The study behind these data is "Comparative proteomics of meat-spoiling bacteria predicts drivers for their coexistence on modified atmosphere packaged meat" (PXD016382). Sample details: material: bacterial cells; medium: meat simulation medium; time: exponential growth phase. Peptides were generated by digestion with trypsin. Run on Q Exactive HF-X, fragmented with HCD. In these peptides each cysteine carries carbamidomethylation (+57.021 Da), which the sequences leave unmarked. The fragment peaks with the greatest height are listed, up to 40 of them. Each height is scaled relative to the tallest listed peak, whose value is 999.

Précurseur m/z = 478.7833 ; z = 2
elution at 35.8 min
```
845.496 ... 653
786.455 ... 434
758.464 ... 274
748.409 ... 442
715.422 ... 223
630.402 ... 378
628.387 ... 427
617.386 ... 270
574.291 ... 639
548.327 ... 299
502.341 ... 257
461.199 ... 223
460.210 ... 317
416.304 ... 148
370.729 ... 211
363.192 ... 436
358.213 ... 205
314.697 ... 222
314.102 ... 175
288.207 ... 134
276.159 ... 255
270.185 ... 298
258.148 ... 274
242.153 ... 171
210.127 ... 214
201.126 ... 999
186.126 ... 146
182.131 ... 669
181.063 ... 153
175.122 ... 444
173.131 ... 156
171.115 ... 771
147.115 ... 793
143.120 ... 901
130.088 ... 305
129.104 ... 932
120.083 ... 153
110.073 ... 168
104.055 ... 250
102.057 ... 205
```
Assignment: GLASPDKIR
Probability correct: 0.90
Formula: C41H73N13O13
Precursor mass error: +7.3 ppm
Bond coverage: 6 of 8
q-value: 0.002
Precursor neutral mass: 955.552 Da
Cleavage: one end was not made by the enzyme
Peaks accounted for: 143.12 a2+; 171.12 b2+; 175.12 y1+; 242.15 b3+; 288.21 y2+; 314.70 y5++; 358.21 y6++; 416.30 y3+; 628.39 y5+; 715.42 y6+; 786.46 y7+